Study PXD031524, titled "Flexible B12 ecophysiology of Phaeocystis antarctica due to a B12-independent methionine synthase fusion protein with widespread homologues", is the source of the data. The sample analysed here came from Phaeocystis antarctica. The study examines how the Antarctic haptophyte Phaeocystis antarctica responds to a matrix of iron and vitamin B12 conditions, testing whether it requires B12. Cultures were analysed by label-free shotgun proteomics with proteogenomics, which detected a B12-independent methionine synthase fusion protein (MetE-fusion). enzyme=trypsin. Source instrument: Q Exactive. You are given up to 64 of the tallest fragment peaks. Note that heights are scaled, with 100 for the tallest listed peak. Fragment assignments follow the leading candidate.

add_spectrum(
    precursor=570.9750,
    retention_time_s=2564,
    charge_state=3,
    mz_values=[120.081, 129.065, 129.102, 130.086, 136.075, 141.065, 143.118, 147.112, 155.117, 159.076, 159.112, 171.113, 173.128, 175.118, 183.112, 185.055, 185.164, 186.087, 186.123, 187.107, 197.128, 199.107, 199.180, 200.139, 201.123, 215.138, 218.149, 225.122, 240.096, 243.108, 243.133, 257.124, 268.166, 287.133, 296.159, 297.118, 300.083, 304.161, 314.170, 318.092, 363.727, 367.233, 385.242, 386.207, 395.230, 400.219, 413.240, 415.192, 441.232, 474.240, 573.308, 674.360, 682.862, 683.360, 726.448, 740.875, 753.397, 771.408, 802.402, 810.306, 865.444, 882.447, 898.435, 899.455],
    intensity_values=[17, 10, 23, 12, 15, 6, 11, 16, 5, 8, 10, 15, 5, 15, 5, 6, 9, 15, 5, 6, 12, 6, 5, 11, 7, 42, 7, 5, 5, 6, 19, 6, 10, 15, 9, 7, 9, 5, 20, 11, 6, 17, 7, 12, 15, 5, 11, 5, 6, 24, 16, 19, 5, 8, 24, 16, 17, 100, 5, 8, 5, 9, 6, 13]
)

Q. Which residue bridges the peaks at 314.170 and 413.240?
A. The match is valine (V): gap 99.070, residue mass 99.068.

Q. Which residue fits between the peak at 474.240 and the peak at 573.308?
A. With a residue mass of 99.068, valine (V) matches the gap of 99.068.

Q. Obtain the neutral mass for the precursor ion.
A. (m/z − 1.00728) × 3 = 1709.903 Da.

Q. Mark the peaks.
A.
  175.118 y1 +R
  474.240 y4 +NNA
  573.308 y5 +V
  674.360 y6 +T
  771.408 y7 +P
  386.207 y7(2+)
  243.133 b2 +EL
  314.170 b3 +A
  413.240 b4 +V
  753.397 y7-H2O
  882.447 y8-NH3
  441.232 y8-H2O(2+)
  225.122 b2-H2O
  296.159 b3-H2O
  395.230 b4-H2O
  215.138 a2
  385.242 a4
  141.065 int TG-H2O
  143.118 int AV-CO
  159.076 int TG
  171.113 int AV
  173.128 int TV-CO
  183.112 int TV-H2O
  186.087 int GQ
  199.107 int PT
  201.123 int TV
  257.124 int QQ
  287.133 int TGQ
  400.219 int ITGQ
  415.192 int TGQQ

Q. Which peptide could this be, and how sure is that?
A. ELAVITGQQPTVNNAR (0.99)

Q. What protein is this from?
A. Ribosomal protein L5 (rpl5, G9FI73), residues 57 to 72.

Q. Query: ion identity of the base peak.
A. That peak, m/z 771.408, is y7: the last 7 residues (PTVNNAR), charge 1+.